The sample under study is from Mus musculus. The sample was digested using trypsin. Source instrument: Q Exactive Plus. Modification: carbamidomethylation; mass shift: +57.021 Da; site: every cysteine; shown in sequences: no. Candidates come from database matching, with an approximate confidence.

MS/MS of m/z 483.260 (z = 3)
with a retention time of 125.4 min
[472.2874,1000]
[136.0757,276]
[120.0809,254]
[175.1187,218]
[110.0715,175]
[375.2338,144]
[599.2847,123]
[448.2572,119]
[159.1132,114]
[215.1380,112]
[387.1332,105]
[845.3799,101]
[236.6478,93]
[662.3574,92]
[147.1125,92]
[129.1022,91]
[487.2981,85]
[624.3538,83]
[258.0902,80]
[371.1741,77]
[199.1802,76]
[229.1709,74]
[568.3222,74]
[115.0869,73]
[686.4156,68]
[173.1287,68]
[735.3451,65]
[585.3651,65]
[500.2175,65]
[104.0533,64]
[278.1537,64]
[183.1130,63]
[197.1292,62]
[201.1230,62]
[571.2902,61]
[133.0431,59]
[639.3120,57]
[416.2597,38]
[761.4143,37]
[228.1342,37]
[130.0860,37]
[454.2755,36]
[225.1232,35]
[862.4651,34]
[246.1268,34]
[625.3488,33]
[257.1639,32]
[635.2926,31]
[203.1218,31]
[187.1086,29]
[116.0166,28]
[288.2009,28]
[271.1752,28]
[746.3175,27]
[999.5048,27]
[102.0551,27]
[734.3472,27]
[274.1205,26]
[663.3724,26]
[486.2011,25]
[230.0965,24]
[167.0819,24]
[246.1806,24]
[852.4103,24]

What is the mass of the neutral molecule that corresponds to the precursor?
Using (m/z − 1.00728) × 3, the mass is 1446.758 Da.

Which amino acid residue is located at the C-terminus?
R = arginine.

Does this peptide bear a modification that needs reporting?
None.

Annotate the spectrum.
y1 = 175.1187; y2 = 288.2009; y3 = 375.2338; y4 = 472.2874; y4++ = 236.6478; y5 = 585.3651; y6 = 686.4156; b2 = 197.1292; b4 = 486.2011; b5 = 599.2847; y2-NH3 = 271.1752; y4-H2O = 454.2755; y4-NH3++ = 228.1342; b7-H2O = 845.3799; a5 = 571.2902; internal SL-CO = 173.1287; internal SL-H2O = 183.1130; internal SL = 201.1230; internal TL = 215.1380; internal CL-CO = 246.1268; internal CL = 274.1205; internal PEC = 387.1332; internal PECL = 500.2175; immonium E = 102.0551; immonium C(cam) = 133.0431; immonium Y = 136.0757

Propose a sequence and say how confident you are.
VPECLYTLPSLR - 0.99
Probably mixed in: ELISAPCLISVVQHTHHAIQR (5+), giving y3 = 416.2597; y4 = 487.2981; y5 = 624.3538; y6 = 761.4143; y7 = 862.4651